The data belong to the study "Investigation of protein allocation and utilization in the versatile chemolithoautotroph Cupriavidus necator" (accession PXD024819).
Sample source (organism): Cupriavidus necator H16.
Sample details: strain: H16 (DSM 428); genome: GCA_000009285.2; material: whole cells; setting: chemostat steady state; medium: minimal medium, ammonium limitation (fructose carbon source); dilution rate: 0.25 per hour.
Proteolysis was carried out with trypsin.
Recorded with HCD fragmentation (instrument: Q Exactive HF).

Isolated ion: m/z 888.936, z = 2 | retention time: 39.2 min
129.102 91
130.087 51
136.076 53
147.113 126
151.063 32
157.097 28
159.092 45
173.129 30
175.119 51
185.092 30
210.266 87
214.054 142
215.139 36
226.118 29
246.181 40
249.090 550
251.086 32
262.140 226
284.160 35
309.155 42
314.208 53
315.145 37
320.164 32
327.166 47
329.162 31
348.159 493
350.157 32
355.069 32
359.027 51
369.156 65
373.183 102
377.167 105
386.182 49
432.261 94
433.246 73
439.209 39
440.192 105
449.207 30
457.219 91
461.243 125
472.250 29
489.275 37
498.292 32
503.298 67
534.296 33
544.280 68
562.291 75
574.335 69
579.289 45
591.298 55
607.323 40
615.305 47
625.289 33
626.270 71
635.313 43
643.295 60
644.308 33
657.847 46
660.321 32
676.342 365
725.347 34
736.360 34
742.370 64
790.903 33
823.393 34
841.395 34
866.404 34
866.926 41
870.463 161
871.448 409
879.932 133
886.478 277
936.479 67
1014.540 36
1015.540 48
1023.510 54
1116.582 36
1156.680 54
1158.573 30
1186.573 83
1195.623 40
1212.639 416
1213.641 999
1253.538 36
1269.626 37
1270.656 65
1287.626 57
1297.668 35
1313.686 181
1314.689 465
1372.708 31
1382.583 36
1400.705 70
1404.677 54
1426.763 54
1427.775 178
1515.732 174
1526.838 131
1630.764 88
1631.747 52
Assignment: RTDVYTSLSYTLN[Deamidated]DK (99%)
Modified residues: deamidation on N13; Intensity explained: 20%; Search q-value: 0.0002; Taxon: Cupriavidus necator; Neutral mass: 1775.857 Da
Peak labels: 129.10 (y1-H2O); 130.09 (y1-NH3); 136.08 (imm. Y); 147.11 (y1); 262.14 (y2); 373.18 (b3); 377.17 (y3); 472.25 (b4); 591.30 (y5); 607.32 (a5); 635.31 (b5); 644.31 (b11++); 736.36 (b6); 823.39 (b7); 841.40 (y7); 879.93 (p-H2O++); 936.48 (b8); 1023.51 (b9); 1158.57 (a10); 1186.57 (b10); 1287.63 (b11); 1372.71 (a12); 1400.71 (b12); 1404.68 (y12); 1515.73 (b13); 1630.76 (b14)